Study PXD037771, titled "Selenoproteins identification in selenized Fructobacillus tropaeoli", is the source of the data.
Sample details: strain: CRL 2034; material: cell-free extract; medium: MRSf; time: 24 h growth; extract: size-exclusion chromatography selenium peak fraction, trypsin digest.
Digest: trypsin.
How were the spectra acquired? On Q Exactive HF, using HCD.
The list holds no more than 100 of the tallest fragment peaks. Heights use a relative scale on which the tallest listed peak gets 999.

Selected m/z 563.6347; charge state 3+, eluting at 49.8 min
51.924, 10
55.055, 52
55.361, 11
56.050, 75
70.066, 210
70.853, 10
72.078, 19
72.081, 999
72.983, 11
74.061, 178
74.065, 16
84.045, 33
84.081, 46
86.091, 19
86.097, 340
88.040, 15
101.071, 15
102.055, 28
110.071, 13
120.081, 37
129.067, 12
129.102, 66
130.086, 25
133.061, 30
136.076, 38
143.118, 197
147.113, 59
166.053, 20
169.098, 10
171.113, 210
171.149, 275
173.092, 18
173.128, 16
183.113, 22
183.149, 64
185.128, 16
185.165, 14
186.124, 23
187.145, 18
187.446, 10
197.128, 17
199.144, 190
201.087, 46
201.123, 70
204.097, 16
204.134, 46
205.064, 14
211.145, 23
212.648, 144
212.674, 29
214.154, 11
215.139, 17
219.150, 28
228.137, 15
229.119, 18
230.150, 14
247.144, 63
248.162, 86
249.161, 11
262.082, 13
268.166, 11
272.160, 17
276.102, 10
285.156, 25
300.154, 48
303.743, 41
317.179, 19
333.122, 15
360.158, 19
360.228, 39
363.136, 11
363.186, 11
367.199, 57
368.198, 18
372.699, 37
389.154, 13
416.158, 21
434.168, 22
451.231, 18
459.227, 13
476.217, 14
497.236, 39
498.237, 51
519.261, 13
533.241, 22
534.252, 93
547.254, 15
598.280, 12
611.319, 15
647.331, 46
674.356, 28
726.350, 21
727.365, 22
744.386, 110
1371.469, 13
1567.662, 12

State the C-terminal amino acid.
That is lysine (K).

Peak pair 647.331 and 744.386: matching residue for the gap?
The match is proline (P): gap 97.055, residue mass 97.053.

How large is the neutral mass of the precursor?
Multiplying (m/z − 1.00728) by 3 gives a neutral mass of 1687.882 Da.

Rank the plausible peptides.
VVITGM(ox)GAVTPLGNDTK
P(correct): 99%

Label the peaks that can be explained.
y1 = 147.113, y1²⁺ = 74.061, y2 = 248.162, y3 = 363.186, y5 = 534.252, y6 = 647.331, y7 = 744.386, y7²⁺ = 372.699, b2 = 199.144, b7 = 674.356, y1-H2O = 129.102, y1-NH3 = 130.086, y2-H2O = 230.150, y3-H2O²⁺ = 173.092, y4-H2O = 459.227, y7-NH3 = 727.365, a2 = 171.149, int. GA-CO = 101.071, int. GA = 129.067, int. VT-CO = 173.128, int. VT-H2O = 183.113, int. PL-CO = 183.149, int. IT-CO = 187.145, int. IT-H2O = 197.128, int. VT = 201.123, int. GM(ox) = 205.064, int. PL = 211.145, int. IT = 215.139, int. GAV = 228.137, int. PLG = 268.166, int. ITG = 272.160, int. M(ox)GA = 276.102, int. LGN = 285.156, int. GM(ox)GA = 333.122, int. TGM(ox)G = 363.136, int. PLGND = 497.236, int. PLGNDT = 598.280, imm P = 70.066, imm V = 72.081, imm K-NH3 = 84.081, imm L/I = 86.097, imm D = 88.040
Likely also present: VAEVDIMYGK [z=2] - b2 = 171.113, y2 = 204.134, b3 = 300.154, y3 = 367.199, y4 = 498.237, y5 = 611.319, y6 = 726.350